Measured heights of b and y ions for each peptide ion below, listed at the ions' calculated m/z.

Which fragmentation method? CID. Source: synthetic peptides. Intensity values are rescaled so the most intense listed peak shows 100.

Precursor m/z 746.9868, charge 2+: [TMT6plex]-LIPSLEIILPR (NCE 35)
-----
272.172,"2" <y2>
343.254,"38" <b1>
385.256,"1" <y3>
427.279,"2" <y7^2>
456.338,"37" <b2>
498.340,"3" <y4>
611.424,"19" <y5>
640.423,"3" <b4>
753.507,"3" <b5>
853.551,"2" <y7>
882.550,"19" <b6>
940.583,"4" <y8>
995.634,"9" <b7>
1037.635,"100" <y9>
1108.718,"7" <b8>
1150.719,"20" <y10>
1221.802,"7" <b9>
-----

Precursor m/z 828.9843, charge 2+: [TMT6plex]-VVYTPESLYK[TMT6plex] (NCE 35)
-----
329.239,"30" <b1>
376.276,"15" <y1>
428.307,"37" <b2>
539.339,"18" <y2>
591.370,"40" <b3>
652.423,"7" <y3>
664.869,"8" <y9^2>
692.418,"59" <b4>
739.455,"22" <y4>
868.498,"3" <y5>
918.513,"11" <b6>
965.551,"100" <y6>
1005.545,"5" <b7>
1066.598,"33" <y7>
1118.630,"7" <b8>
1229.661,"42" <y8>
1281.693,"9" <b9>
1328.730,"40" <y9>
-----

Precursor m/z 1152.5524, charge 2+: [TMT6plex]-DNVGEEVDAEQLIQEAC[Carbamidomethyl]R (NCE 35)
-----
345.197,"6" <b1>
406.187,"6" <y3>
459.240,"12" <b2>
535.229,"6" <y4>
558.308,"14" <b3>
615.330,"4" <b4>
663.288,"12" <y5>
716.348,"4" <y12^2>
744.373,"20" <b5>
776.372,"12" <y6>
845.391,"33" <y14^2>
873.415,"29" <b6>
873.902,"6" <y15^2>
889.456,"10" <y7>
972.484,"20" <b7>
980.457,"4" <y17^2>
1017.515,"22" <y8>
1087.510,"94" <b8>
1158.548,"4" <b9>
1217.594,"100" <y10>
1287.590,"14" <b10>
1332.621,"22" <y11>
1415.649,"14" <b11>
1431.690,"18" <y12>
1528.733,"16" <b12>
1560.732,"18" <y13>
1641.817,"16" <b13>
1689.775,"4" <y14>
1746.796,"24" <y15>
1769.875,"4" <b14>
1845.865,"6" <y16>
1898.918,"6" <b15>
1959.908,"16" <y17>
1969.955,"2" <b16>
-----

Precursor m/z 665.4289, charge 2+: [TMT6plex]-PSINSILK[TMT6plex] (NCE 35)
-----
327.223,"1" <b1>
376.276,"67" <y1>
414.255,"43" <b2>
489.360,"76" <y2>
527.339,"39" <b3>
602.444,"24" <y3>
641.382,"47" <b4>
689.476,"41" <y4>
728.414,"36" <b5>
803.519,"100" <y5>
841.498,"55" <b6>
916.603,"25" <y6>
954.582,"52" <b7>
1003.635,"25" <y7>
-----

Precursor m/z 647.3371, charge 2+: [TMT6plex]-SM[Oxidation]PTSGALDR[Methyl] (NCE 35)
-----
189.135,"32" <y1>
273.156,"4" <y5^2>
304.162,"4" <y2>
316.672,"3" <y6^2>
317.202,"28" <b1>
367.196,"1" <y7^2>
415.722,"1" <y8^2>
417.246,"3" <y3>
464.238,"25" <b2>
488.283,"7" <y4>
489.240,"4" <y9^2>
545.304,"13" <y5>
561.290,"9" <b3>
632.336,"31" <y6>
662.338,"7" <b4>
733.384,"3" <y7>
749.370,"7" <b5>
806.392,"8" <b6>
830.437,"76" <y8>
877.429,"14" <b7>
977.472,"15" <y9>
990.513,"14" <b8>
1105.540,"100" <b9>
-----

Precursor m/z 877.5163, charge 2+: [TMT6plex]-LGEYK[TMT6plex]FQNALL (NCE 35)
-----
343.254,"5" <b1>
400.276,"2" <b2>
525.323,"6" <b5^2>
529.318,"12" <b3>
598.858,"7" <b6^2>
662.887,"24" <b7^2>
692.382,"4" <b4>
706.393,"7" <y10^2>
719.908,"63" <b8^2>
755.427,"100" <b9^2>
811.969,"73" <b10^2>
1049.640,"6" <b5>
1062.651,"4" <y7>
1196.708,"4" <b6>
1225.714,"8" <y8>
1324.767,"3" <b7>
1354.757,"2" <y9>
1411.778,"9" <y10>
-----

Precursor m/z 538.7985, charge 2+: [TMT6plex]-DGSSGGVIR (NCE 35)
-----
175.119,"23" <y1>
288.203,"4" <y2>
345.197,"36" <b1>
387.271,"1" <y3>
402.219,"5" <b2>
444.293,"2" <y4>
489.251,"8" <b3>
501.314,"6" <y5>
576.283,"5" <b4>
588.346,"9" <y6>
633.304,"6" <b5>
675.378,"6" <y7>
690.326,"40" <b6>
732.400,"59" <y8>
789.394,"100" <b7>
902.478,"47" <b8>
-----

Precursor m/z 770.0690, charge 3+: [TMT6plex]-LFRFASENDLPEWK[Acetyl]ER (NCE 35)
-----
323.716,"2" <b3^2>
343.254,"2" <b1>
432.768,"1" <b5^2>
443.725,"6" <y6^2>
474.267,"2" <y3>
476.284,"2" <b6^2>
490.323,"1" <b2>
540.806,"8" <b7^2>
597.827,"4" <b8^2>
646.424,"3" <b3>
655.341,"100" <b9^2>
660.346,"22" <y4>
711.883,"28" <b10^2>
789.389,"5" <y5>
824.930,"21" <b12^2>
886.442,"46" <y6>
909.942,"1" <y14^2>
917.970,"3" <b13^2>
983.476,"5" <y15^2>
999.526,"49" <y7>
1003.023,"3" <b14^2>
1067.544,"10" <b15^2>
1080.604,"2" <b7>
1114.553,"2" <y8>
1228.596,"4" <y9>
1309.674,"5" <b9>
1422.758,"5" <b10>
-----

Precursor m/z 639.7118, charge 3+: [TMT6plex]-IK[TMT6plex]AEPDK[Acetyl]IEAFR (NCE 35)
-----
322.187,"1" <y2>
343.254,"4" <b1>
350.760,"8" <b2^2>
386.278,"13" <b3^2>
393.224,"19" <y3>
450.800,"100" <b4^2>
499.326,"3" <b5^2>
509.272,"6" <y8^2>
522.267,"7" <y4>
556.839,"83" <b6^2>
609.312,"2" <y10^2>
641.892,"10" <b7^2>
698.434,"25" <b8^2>
700.512,"2" <b2>
762.956,"47" <b9^2>
771.549,"3" <b3>
787.941,"15" <y11^2>
798.474,"28" <b10^2>
805.457,"48" <y6>
872.008,"12" <b11^2>
900.592,"11" <b4>
920.484,"4" <y7>
1017.536,"52" <y8>
1112.672,"2" <b6>
1146.579,"3" <y9>
1217.616,"4" <y10>
-----

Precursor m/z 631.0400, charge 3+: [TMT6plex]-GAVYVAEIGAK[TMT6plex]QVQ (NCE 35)
-----
246.145,"5" <y2>
374.203,"9" <y3>
430.264,"7" <y6^2>
486.806,"13" <y7^2>
551.327,"4" <y8^2>
586.845,"5" <y9^2>
620.361,"13" <b4>
719.429,"4" <b5>
731.461,"7" <y4>
759.458,"91" <b11^2>
767.446,"2" <y12^2>
790.466,"7" <b6>
802.498,"5" <y5>
823.488,"38" <b12^2>
859.520,"18" <y6>
873.022,"100" <b13^2>
919.509,"13" <b7>
1032.593,"4" <b8>
-----

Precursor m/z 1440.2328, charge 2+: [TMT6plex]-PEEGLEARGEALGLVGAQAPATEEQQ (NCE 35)
-----
456.266,"4" <b2>
585.308,"11" <b3>
634.268,"3" <y5>
642.330,"6" <b4>
755.414,"9" <b5>
802.358,"58" <y7>
826.446,"3" <b14^2>
873.395,"20" <y8>
875.980,"4" <b15^2>
884.456,"25" <b6>
904.491,"3" <b16^2>
940.010,"5" <b17^2>
955.493,"9" <b7>
962.990,"1" <y19^2>
998.508,"1" <y20^2>
1001.453,"4" <y9>
1004.039,"17" <b18^2>
1039.558,"27" <b19^2>
1063.030,"1" <y21^2>
1072.491,"4" <y10>
1088.084,"5" <b20^2>
1111.594,"17" <b8>
1123.603,"23" <b21^2>
1129.512,"15" <y11>
1168.616,"3" <b9>
1174.126,"22" <b22^2>
1212.604,"1" <y24^2>
1228.580,"12" <y12>
1238.648,"43" <b23^2>
1297.659,"38" <b10>
1303.169,"63" <b24^2>
1341.664,"2" <y13>
1367.198,"100" <b25^2>
1368.696,"27" <b11>
1398.686,"21" <y14>
1481.780,"36" <b12>
1511.770,"7" <y15>
1538.801,"15" <b13>
1582.807,"7" <y16>
1651.885,"39" <b14>
1711.850,"3" <y17>
1750.954,"95" <b15>
1768.871,"5" <y18>
1807.975,"17" <b16>
1879.012,"32" <b17>
1924.972,"11" <y19>
1996.009,"36" <y20>
-----

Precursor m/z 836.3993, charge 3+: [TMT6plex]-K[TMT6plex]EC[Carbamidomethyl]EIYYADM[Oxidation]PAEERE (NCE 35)
-----
433.204,"5" <y3>
438.754,"2" <b3^2>
503.276,"20" <b4^2>
559.818,"15" <b5^2>
641.349,"34" <b6^2>
722.881,"17" <b7^2>
730.337,"15" <y6>
758.400,"17" <b8^2>
815.913,"100" <b9^2>
816.348,"46" <y13^2>
877.372,"17" <y7>
889.431,"15" <b10^2>
992.399,"5" <y8>
1005.544,"5" <b4>
1037.997,"7" <b13^2>
1063.436,"5" <y9>
1102.518,"2" <b14^2>
1118.628,"2" <b5>
1226.499,"5" <y10>
1281.691,"2" <b6>
1389.563,"2" <y11>
-----

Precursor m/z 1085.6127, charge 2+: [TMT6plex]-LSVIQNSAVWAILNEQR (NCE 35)
-----
303.178,"2" <y2>
343.254,"18" <b1>
430.286,"39" <b2>
432.220,"3" <y3>
529.355,"59" <b3>
546.263,"16" <y4>
642.439,"55" <b4>
643.846,"10" <y11^2>
659.347,"46" <y5>
770.497,"39" <b5>
772.431,"30" <y6>
843.468,"50" <y7>
884.540,"31" <b6>
971.572,"31" <b7>
1029.548,"100" <y8>
1042.609,"48" <b8>
1128.616,"36" <y9>
1141.678,"86" <b9>
1199.653,"32" <y10>
1286.685,"40" <y11>
1327.757,"31" <b10>
1398.794,"39" <b11>
1400.728,"58" <y12>
1511.878,"54" <b12>
1528.787,"62" <y13>
1624.962,"16" <b13>
1641.871,"53" <y14>
1739.005,"5" <b14>
1740.939,"15" <y15>
1827.971,"37" <y16>
1868.048,"9" <b15>
1996.106,"6" <b16>
-----

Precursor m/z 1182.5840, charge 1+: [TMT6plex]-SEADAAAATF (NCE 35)
-----
446.245,"9" <b2>
517.282,"8" <b3>
632.309,"92" <b4>
703.346,"45" <b5>
774.383,"79" <b6>
845.420,"98" <b7>
916.457,"100" <b8>
1017.505,"60" <b9>
-----